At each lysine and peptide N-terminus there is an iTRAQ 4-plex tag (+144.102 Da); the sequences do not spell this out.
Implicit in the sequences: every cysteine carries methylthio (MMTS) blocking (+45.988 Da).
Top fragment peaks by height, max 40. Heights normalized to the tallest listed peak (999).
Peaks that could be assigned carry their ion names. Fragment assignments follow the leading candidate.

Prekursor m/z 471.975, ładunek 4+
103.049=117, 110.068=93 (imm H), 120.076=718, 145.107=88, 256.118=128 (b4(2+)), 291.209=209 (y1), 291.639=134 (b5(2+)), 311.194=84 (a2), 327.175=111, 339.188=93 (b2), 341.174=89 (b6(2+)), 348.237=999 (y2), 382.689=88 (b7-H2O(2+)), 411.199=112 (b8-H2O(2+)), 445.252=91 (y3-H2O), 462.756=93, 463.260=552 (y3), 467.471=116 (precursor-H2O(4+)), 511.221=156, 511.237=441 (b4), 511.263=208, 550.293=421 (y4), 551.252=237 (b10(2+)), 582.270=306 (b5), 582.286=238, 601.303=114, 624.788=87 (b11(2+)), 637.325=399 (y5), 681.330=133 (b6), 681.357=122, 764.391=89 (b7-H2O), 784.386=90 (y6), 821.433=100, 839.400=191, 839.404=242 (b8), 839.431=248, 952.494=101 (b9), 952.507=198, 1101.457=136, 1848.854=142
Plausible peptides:
1. GHGDAVTGLCFSSDGK - almost certain
Modified residues: only the fixed ones | Elemental formula: C73[13C]6H125N21[15N]2O26S2 | Calculated monoisotopic mass: 1883.8750 Da | Intensity explained: 64% | Bonds covered: 12 of 15 | Neutral mass: 1883.871 Da | Order not shown by the fragments: G1-H2, G3-D4, T7-G8

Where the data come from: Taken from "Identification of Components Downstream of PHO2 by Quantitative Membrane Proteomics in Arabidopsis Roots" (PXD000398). Taxon: Arabidopsis thaliana. Experimental condition: material: root; fraction: SCX fraction 48. The enzyme used for digestion was trypsin. What were the spectra measured on? TripleTOF 5600.